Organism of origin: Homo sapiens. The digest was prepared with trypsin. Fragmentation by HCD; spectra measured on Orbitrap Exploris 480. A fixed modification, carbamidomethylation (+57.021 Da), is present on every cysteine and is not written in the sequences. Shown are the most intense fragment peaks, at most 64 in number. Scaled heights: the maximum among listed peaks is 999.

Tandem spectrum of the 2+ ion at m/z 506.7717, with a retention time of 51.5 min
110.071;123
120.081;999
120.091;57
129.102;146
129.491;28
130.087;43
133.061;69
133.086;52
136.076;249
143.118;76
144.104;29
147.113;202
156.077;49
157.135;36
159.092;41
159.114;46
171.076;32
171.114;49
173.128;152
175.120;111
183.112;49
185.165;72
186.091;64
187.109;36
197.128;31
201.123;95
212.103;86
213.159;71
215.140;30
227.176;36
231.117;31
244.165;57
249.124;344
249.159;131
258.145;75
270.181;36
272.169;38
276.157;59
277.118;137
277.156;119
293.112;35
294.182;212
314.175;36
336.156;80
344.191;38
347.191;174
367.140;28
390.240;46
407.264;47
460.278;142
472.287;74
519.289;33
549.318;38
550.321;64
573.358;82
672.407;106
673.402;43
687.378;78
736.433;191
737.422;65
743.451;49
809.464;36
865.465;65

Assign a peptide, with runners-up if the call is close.
FEYIIAEK
Reliability: 99%

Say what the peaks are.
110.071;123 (?)
120.081;999 (imm F)
120.091;57 (?)
129.102;146 (y1-H2O)
129.491;28 (?)
130.087;43 (y1-NH3)
133.061;69 (?)
133.086;52 (?)
136.076;249 (imm Y)
143.118;76 (?)
144.104;29 (?)
147.113;202 (y1)
156.077;49 (?)
157.135;36 (?)
159.092;41 (?)
159.114;46 (?)
171.076;32 (?)
171.114;49 (?)
173.128;152 (?)
175.120;111 (?)
183.112;49 (?)
185.165;72 (?)
186.091;64 (?)
187.109;36 (?)
197.128;31 (?)
201.123;95 (?)
212.103;86 (?)
213.159;71 (?)
215.140;30 (?)
227.176;36 (internal II)
231.117;31 (?)
244.165;57 (?)
249.124;344 (a2)
249.159;131 (internal YI-CO)
258.145;75 (y2-H2O)
270.181;36 (?)
272.169;38 (?)
276.157;59 (y2)
277.118;137 (b2)
277.156;119 (internal YI)
293.112;35 (internal EY)
294.182;212 (?)
314.175;36 (?)
336.156;80 (?)
344.191;38 (?)
347.191;174 (y3)
367.140;28 (?)
390.240;46 (internal YII)
407.264;47 (?)
460.278;142 (y4)
472.287;74 (?)
519.289;33 (?)
549.318;38 (?)
550.321;64 (?)
573.358;82 (y5)
672.407;106 (?)
673.402;43 (?)
687.378;78 (?)
736.433;191 (y6)
737.422;65 (?)
743.451;49 (?)
809.464;36 (?)
865.465;65 (y7)

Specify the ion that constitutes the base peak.
mz=120.081; ion=imm F; description=the immonium ion of phenylalanine